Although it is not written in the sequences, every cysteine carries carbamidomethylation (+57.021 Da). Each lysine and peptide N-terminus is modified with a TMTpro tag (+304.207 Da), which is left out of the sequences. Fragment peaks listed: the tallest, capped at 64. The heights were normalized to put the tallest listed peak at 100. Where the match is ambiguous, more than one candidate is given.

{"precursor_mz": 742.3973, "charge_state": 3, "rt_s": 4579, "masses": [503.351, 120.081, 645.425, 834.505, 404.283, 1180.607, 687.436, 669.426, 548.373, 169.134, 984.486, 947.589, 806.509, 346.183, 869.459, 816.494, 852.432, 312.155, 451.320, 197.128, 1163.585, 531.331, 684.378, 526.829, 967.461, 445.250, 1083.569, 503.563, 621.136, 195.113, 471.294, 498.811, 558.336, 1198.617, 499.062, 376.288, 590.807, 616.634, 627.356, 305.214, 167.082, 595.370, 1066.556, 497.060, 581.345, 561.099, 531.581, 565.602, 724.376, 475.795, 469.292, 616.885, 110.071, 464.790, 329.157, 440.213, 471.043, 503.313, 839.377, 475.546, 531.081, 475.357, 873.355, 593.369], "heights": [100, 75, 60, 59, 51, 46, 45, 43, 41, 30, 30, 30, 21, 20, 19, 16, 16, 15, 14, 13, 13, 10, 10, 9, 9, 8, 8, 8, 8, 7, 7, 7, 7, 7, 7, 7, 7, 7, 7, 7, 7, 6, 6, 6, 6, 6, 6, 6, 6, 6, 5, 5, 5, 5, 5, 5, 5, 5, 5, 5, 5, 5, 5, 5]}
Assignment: VVPSFLPVDQGGS[Phospho]LVGRN - 0.99
Modified residues: phosphorylation on S13
Calculated monoisotopic mass: 2224.1578 Da
Precursor error: +5.5 ppm
Protein's organism: Homo sapiens
Measured neutral mass: 2224.170 Da
Cleavage: one end was not made by the enzyme
Stretches of unproven order: P3-S4, P7-Q10, G11-S13, G16-N18
Marked peaks:
mz,ion
503.351,b2
120.081,immonium F
834.505,b5
404.283,b1
1180.607,y12-H3PO4
687.436,b4
669.426,b4-H2O
169.134,VP-CO internal
984.486,y10-H3PO4
947.589,b6
806.509,a5
346.183,y3
869.459,y9-H3PO4
816.494,b5-H2O
312.155,PVD internal
197.128,VP internal
684.378,y7-H3PO4
445.250,y4
558.336,y5
376.288,a1
590.807,y12-H3PO4^2+
627.356,y6-H3PO4
305.214,whole tag
329.157,y3-NH3
440.213,PVDQ internal
839.377,y8
475.357,a2

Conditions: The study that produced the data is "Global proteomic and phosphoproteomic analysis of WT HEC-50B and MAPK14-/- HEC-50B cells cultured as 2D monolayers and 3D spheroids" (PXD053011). Species sampled: Homo sapiens. Experimental condition: strain: HEC-50B; material: cells; time: 12 days culture; extract: phosphopeptides (Fe-NTA enrichment); mixed conditions: wild type and MAPK14 knockout, 2D monolayer and 3D spheroid; fraction: 3. Digested with trypsin. Acquired on Orbitrap Exploris 480 with HCD.